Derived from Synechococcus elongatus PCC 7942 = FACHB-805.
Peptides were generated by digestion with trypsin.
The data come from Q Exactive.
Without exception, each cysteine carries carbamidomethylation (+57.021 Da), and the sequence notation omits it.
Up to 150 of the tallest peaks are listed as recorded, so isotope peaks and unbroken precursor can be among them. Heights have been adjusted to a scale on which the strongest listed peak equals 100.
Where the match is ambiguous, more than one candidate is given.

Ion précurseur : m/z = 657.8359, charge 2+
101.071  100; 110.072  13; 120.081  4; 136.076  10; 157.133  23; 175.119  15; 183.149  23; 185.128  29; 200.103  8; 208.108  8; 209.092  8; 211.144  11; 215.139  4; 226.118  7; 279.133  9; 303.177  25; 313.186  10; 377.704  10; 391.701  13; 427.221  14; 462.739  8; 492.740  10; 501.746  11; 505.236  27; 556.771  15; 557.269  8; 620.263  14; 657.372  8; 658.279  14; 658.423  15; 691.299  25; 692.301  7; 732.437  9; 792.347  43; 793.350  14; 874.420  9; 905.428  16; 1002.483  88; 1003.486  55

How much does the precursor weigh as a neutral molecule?
Mass (neutral) 1313.657 Da, computed as (m/z − 1.00728) × 2.

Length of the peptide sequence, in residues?
It has 12 residues.

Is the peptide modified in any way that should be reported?
Modifications to report: none.

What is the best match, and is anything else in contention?
LAQPLTADSDRQ, confident

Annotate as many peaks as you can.
303.177: y2
505.236: y4
620.263: y5
691.299: y6
792.347: y7
905.428: y8
1002.483: y9
501.746: y9++
185.128: b2
313.186: b3
492.740: y9-H2O++
556.771: y10-H2O++
157.133: a2
183.149: int. PL-CO
200.103: int. AQ
211.144: int. PL
215.139: int. LT
226.118: int. QP
101.071: Q immonium
557.269: y10-H2O++ isotope
692.301: y6 isotope
793.350: y7 isotope
1003.486: y9 isotope

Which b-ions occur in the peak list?
b2 and b3.